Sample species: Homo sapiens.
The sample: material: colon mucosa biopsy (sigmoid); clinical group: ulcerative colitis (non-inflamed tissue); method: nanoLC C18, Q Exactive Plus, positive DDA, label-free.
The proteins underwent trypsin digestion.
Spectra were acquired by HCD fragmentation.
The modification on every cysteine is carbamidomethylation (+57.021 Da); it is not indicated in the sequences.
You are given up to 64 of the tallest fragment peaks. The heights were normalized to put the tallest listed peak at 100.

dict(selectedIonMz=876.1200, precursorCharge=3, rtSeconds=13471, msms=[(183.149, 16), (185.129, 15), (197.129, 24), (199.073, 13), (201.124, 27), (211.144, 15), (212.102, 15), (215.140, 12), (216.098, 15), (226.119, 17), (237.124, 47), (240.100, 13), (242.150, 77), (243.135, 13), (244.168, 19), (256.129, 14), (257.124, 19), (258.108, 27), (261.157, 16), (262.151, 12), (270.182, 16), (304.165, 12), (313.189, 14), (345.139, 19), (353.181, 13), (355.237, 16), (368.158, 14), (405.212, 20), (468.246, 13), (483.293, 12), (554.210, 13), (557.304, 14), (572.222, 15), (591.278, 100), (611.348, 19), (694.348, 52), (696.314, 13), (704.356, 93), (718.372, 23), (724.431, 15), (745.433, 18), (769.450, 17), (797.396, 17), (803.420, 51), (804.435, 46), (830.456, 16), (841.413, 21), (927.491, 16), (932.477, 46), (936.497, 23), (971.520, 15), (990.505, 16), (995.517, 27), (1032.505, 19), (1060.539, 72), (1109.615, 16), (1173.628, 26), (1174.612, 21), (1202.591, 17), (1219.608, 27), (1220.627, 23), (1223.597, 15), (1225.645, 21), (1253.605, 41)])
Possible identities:
1. LGALQQLQQQ[+0.9840]SQELQEVLGETER	25%
2. LGALQQLQQQSQELQEVLGETER picked at isotope +1	20%
3. LGALQQLQQ[+0.9840]QSQELQEVLGETER	20%
4. LGALQQLQ[+0.9840]QQSQELQEVLGETER	20%
Measured neutral mass: 2625.338 Da
Interpreted peaks, assuming the first: {"y2": 304.165, "y3": 405.212, "y5": 591.278, "y6": 704.356, "y7": 803.420, "y8": 932.477, "y9": 1060.539, "y10": 1173.628, "b3": 242.150, "b4": 355.237, "b5": 483.293, "b6": 611.348, "b7": 724.431, "b10": 1109.615, "y21-H2O 2+": 1219.608, "int VLG": 270.182, "int ALQ": 313.189}